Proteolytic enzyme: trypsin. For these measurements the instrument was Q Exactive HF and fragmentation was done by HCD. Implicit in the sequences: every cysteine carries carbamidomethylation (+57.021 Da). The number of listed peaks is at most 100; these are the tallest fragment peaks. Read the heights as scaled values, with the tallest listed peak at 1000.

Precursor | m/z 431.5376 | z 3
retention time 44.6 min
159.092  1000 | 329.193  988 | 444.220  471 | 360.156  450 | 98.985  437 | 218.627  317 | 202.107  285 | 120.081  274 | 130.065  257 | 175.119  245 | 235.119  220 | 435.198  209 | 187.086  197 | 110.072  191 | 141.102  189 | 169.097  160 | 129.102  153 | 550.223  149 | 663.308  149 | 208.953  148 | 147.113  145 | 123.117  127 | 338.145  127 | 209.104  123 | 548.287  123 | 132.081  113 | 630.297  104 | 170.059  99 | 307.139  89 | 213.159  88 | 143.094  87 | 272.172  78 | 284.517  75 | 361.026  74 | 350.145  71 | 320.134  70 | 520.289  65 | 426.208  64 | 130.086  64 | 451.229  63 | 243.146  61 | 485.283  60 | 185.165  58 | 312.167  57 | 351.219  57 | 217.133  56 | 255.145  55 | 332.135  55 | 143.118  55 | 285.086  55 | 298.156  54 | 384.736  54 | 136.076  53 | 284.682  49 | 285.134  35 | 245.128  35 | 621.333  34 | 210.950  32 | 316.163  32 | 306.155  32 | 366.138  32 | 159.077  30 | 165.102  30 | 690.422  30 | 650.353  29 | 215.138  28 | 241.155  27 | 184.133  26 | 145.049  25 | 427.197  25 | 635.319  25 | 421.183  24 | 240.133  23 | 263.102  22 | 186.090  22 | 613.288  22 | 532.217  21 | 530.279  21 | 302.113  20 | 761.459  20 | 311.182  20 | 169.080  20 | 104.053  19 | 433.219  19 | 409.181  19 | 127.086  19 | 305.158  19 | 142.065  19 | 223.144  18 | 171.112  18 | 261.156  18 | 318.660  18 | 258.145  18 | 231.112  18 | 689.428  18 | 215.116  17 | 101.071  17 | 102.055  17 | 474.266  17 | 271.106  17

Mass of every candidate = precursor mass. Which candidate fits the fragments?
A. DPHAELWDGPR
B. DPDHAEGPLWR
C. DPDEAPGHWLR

Best fit: A
Matched b and y ions by option: 10 for A, 1 for B and 1 for C.

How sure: confident
Identified fragments: 159.092 imm(W); 329.193 y3; 444.220 y4; 175.119 y1; 435.198 int. PHAE; 110.072 imm(H); 550.223 b5; 663.308 b6; 338.145 int. HAE; 630.297 y5; 307.139 y5-17^2; 272.172 y2; 350.145 b3; 320.134 int. HAE-18; 426.208 y4-18; 451.229 int. HAEL; 312.167 y3-17; 255.145 y2-17; 332.135 b3-18; 306.155 int. PHA; 165.102 y3^2; 427.197 y4-17; 421.183 b4; 532.217 b5-18; 311.182 y3-18; 102.055 imm(E)